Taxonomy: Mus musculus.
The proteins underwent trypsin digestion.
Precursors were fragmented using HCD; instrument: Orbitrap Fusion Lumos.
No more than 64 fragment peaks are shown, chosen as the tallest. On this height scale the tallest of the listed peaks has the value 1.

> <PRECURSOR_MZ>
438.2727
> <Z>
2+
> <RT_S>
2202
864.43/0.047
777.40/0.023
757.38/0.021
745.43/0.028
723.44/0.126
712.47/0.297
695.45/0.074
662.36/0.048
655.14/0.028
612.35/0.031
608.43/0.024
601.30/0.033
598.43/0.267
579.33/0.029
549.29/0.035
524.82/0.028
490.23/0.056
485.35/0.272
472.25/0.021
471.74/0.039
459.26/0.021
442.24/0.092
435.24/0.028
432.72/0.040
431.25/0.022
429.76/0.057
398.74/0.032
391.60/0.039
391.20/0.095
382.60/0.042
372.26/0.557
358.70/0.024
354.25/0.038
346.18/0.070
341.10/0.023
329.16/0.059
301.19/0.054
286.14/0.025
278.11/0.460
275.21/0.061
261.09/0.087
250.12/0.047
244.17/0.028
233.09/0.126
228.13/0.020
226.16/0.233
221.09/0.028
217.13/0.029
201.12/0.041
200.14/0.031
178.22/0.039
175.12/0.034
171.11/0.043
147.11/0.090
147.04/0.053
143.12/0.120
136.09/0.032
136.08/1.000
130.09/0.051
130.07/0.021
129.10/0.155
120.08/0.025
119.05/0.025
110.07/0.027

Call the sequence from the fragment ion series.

The precursor, m/z 438.2727 with charge state 2+, has neutral mass 874.531 Da.

Take water plus a proton (19.018) as the start and read the y series from the C-terminus:
y1 147.11: +128.09 = K
y2 275.21: +128.10 = K
y3 372.26: +97.05 = P
y4 485.35: +113.09 = L/I
y5 598.43: +113.08 = L/I
y6 712.47: +114.04 = N
Gap between the last y ion and the whole peptide (MH+): 163.07 = Y

Beginning at a proton (1.007), read the b ions from the N-terminus:
b2 278.11: +277.10 = tentatively N + Y, order unknown
b3 391.20: +113.09 = L/I

Matched to YNILPKK, 874.528 Da calc. The steps do not tell L from I, so the letters chosen there are not shown by the ladders.

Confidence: 99%
Peaks accounted for: 147.11 y1; 275.21 y2; 372.26 y3; 485.35 y4; 598.43 y5; 712.47 y6; 278.11 b2; 391.20 b3; 129.10 y1-H2O; 130.09 y1-NH3; 354.25 y3-H2O; 695.45 y6-NH3; 261.09 b2-NH3; 250.12 a2; 429.76 p-NH3++; 200.14 internal-NI-CO; 226.16 internal-PK; 228.13 internal-NI; 136.08 Imm-Y